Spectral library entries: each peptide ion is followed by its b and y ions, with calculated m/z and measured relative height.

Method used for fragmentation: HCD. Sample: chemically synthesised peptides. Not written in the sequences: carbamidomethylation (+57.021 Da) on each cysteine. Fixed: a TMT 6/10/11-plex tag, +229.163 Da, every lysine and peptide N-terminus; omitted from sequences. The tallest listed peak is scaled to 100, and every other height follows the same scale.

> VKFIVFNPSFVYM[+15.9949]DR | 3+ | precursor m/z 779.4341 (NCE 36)
175.119 29 y1
290.146 4 y2
329.239 7 b1
343.752 12 b2^2
417.286 51 b3^2
437.181 2 y3
473.828 100 b4^2
515.737 4 y8^2
523.362 89 b5^2
596.897 42 b6^2
600.245 7 y4
653.918 68 b7^2
686.497 5 b2
699.313 6 y5
702.444 3 b8^2
745.960 12 b9^2
819.495 5 b10^2
833.565 10 b3
846.381 7 y6
869.029 4 b11^2
933.413 8 y7
946.649 14 b4
1004.532 1 y14^2
1030.466 17 y8
1045.717 15 b5
1144.509 5 y9
1192.786 7 b6
1291.578 5 y10
1306.829 11 b7
1390.646 2 y11

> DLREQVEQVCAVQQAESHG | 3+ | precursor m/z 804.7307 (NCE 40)
213.098 100 y2
300.130 39 y3
307.695 5 b3^2
345.197 31 b1
372.216 5 b4^2
429.173 7 y4
436.245 12 b5^2
458.281 7 b2
485.780 8 b6^2
500.210 10 y5
550.301 43 b7^2
614.330 86 b8^2
628.269 3 y6
663.864 44 b9^2
743.425 5 b4
743.880 60 b10^2
779.398 46 b11^2
828.932 16 b12^2
871.484 2 b5
892.962 8 b13^2
956.991 4 b14^2
970.552 3 b6
1099.594 10 b7
1227.653 8 b8
1326.721 4 b9
1557.789 3 b11
1656.858 2 b12

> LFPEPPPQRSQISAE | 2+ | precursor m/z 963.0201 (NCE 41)
148.060 2 y1
219.098 2 y2
343.254 100 b1
490.323 46 b2
556.788 3 y10^2
587.375 3 b3
605.315 1 y11^2
716.418 28 b4
790.405 5 y7
813.471 3 b5
1015.517 7 y9
1112.569 8 y10
1209.622 42 y11
1338.665 1 y12
1435.718 8 y13
1582.786 2 y14

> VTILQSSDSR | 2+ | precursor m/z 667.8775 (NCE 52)
175.119 42 y1
262.151 100 y2
329.239 38 b1
377.178 3 y3
430.286 57 b2
464.210 2 y4
543.370 30 b3
656.454 10 b4
792.385 2 y7

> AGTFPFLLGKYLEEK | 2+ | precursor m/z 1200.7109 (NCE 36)
301.207 27 b1
358.229 19 b2
376.276 51 y1
459.276 85 b3
505.318 36 y2
606.345 100 b4
634.361 26 y3
662.897 14 y7^2
703.398 4 b5
745.960 10 b10^2
747.445 18 y4
775.982 4 y9^2
827.492 10 b11^2
850.466 33 b6
884.034 11 b12^2
898.042 55 y11^2
910.508 29 y5
948.555 18 b13^2
963.550 44 b7
971.576 20 y12^2
1013.077 18 b14^2
1022.100 20 y13^2
1050.611 23 y14^2
1076.634 38 b8
1133.656 8 b9
1267.766 14 y6
1324.788 65 y7
1437.872 33 y8
1490.914 12 b10
1550.956 11 y9
1653.977 3 b11
1698.024 5 y10
1795.077 41 y11
1896.104 6 b13
1942.145 5 y12

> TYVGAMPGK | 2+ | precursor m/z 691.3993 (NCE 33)
331.218 28 b1
376.276 13 y1
433.297 4 y2
494.281 33 b2
530.350 100 y3
593.350 32 b3
650.371 16 b4
661.390 25 y4
721.408 41 b5
732.428 9 y5
789.449 48 y6
852.449 50 b6
888.517 20 y7
1006.523 1 b8
1051.581 18 y8

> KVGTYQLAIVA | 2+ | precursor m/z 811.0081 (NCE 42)
189.123 4 y2
504.318 32 b5^2
568.347 100 b6^2
587.428 8 b1
624.889 17 b7^2
660.408 5 b8^2
686.497 2 b2
743.518 2 b3
844.566 3 b4
1007.629 4 b5
1135.688 5 b6
1248.772 1 b7

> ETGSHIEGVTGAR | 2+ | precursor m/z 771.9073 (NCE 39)
175.119 93 y1
303.178 18 y3
359.213 77 b1
404.225 16 y4
427.732 32 b6^2
460.260 24 b2
492.253 23 b7^2
517.282 21 b3
520.764 76 b8^2
560.315 100 y6
570.298 17 b9^2
592.805 16 y12^2
604.314 49 b4
649.333 10 b11^2
689.358 31 y7
741.373 89 b5
802.442 24 y8
854.457 25 b6
939.501 29 y9
983.500 42 b7
1083.554 39 y11
1184.602 38 y12

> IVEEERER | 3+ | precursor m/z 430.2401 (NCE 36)
175.119 67 y1
230.635 20 y3^2
295.156 100 y4^2
304.162 26 y2
343.254 77 b1
359.678 22 y5^2
442.323 54 b2
473.733 33 y7^2
493.279 7 b6^2
571.365 46 b3
700.408 32 b4
946.459 6 y7

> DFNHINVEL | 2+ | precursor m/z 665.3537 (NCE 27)
261.145 6 y2
345.197 2 b1
360.213 2 y3
372.187 27 b4^2
428.729 22 b5^2
474.256 6 y4
485.751 100 b6^2
535.285 74 b7^2
587.340 2 y5
599.806 79 b8^2
606.308 9 b3
743.367 20 b4
856.451 19 b5
970.494 2 b6
1069.563 1 b7

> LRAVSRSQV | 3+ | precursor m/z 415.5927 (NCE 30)
118.086 29 y1
250.181 81 b2^2
285.700 13 b3^2
335.234 6 b4^2
343.254 21 b1
378.750 16 b5^2
451.762 4 y8^2
456.801 12 b6^2
489.278 6 y4
500.317 100 b7^2
576.310 75 y5
675.378 25 y6
746.416 28 y7